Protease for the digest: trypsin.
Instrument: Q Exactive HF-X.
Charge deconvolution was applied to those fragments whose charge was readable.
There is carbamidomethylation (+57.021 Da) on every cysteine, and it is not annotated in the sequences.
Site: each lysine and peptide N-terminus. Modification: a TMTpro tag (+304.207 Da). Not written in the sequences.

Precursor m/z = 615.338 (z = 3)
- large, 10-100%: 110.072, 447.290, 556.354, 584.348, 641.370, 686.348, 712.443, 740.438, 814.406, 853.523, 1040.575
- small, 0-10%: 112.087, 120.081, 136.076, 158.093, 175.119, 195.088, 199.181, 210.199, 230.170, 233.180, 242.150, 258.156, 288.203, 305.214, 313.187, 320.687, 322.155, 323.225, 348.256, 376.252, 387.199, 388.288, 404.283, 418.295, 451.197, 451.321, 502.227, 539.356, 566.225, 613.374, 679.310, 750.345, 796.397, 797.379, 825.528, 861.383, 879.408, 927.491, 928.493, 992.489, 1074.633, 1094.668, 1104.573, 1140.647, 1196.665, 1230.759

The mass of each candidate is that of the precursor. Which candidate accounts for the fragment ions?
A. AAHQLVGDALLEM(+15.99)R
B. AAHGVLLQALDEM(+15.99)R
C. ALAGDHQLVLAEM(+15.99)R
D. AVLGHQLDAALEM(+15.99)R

Selected: B, AAHGVLLQALDEM(+15.99)R.

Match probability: 99%
Explained peaks: 175.12 (y1) | 322.16 (y2) | 451.20 (y3) | 566.23 (y4) | 679.31 (y5) | 750.35 (y6) | 1104.57 (y9) | 376.25 (b1) | 447.29 (b2) | 584.35 (b3) | 641.37 (b4) | 740.44 (b5) | 853.52 (b6) | 1094.67 (b8) | 158.09 (y1-NH3) | 258.16 (y2-CH4SO) | 387.20 (y3-CH4SO) | 502.23 (y4-CH4SO) | 686.35 (y6-CH4SO) | 814.41 (y7-CH4SO) | 861.38 (y7-NH3) | 927.49 (y8-CH4SO) | 1040.58 (y9-CH4SO) | 1196.67 (y11-CH4SO) | 348.26 (a1) | 556.35 (a3) | 613.37 (a4) | 712.44 (a5) | 825.53 (a6) | 195.09 (HG internal) | 242.15 (LQ internal) | 313.19 (LQA internal) | 110.07 (imm H) | 112.09 (imm R-NH3) | 305.21 (whole tag)